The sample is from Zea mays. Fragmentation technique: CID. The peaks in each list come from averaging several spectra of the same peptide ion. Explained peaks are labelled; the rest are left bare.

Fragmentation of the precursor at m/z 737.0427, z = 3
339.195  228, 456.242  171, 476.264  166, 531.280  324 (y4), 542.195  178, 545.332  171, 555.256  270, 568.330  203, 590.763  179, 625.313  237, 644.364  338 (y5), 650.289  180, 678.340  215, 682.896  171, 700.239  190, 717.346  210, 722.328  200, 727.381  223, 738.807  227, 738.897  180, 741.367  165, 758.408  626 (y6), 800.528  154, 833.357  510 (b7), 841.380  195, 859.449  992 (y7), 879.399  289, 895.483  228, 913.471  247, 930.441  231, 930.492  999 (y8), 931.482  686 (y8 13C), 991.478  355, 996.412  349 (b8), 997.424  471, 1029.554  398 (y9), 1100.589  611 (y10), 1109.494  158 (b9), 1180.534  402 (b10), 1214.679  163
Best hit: FIGEEEQYLAVATNLEQVR
Match probability: 99%
Modified residues: none
Molecular formula: C98H153N25O33
Backbone bonds with an ion: 9 of 18